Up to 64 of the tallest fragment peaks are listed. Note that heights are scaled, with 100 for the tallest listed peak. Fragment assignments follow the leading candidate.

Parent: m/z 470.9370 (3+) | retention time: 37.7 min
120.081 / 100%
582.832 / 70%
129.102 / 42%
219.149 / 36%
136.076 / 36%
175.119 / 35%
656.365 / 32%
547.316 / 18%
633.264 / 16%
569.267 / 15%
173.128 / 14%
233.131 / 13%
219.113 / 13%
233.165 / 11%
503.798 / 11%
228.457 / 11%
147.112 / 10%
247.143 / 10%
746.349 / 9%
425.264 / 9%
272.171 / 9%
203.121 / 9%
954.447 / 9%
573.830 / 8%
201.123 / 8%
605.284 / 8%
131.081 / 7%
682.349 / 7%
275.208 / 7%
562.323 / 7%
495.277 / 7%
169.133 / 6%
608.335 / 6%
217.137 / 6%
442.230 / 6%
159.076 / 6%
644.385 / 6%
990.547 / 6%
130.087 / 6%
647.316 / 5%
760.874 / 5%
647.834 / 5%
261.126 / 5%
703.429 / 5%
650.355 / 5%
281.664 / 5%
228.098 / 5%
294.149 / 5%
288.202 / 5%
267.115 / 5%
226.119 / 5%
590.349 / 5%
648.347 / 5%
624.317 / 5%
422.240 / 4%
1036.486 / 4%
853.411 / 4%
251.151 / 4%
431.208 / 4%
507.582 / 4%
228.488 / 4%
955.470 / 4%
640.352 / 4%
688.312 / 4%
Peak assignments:
175.119  y1 +R
640.352  y5
503.798  y8(2+) +PLR
547.316  y9(2+) +S
582.832  y10(2+) +A
656.365  y11(2+) +F
247.143  b2 +VF
573.830  y10-H2O(2+)
219.149  a2
131.081  internal AS-CO
159.076  internal AS
219.113  internal FA
120.081  imm. F
Putative IDs:
1. VFASPLRLQSHR: very strong, 99%
Formula: C63H103N21O16
Precursor error: +0.0 ppm
Bonds covered: 6 of 11
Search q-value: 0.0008
Taxon: Homo sapiens
Order taken from the database: P5-R7, L8-H11

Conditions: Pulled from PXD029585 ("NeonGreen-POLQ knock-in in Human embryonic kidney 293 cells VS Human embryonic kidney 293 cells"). The origin of the sample is Homo sapiens. Sample details: strain: HEK-293T; material: nuclear extract; extract: mNeonGreen-Trap immunoprecipitation. The protease here was trypsin. Fragmentation was carried out by HCD, with Orbitrap Exploris 480 as the instrument.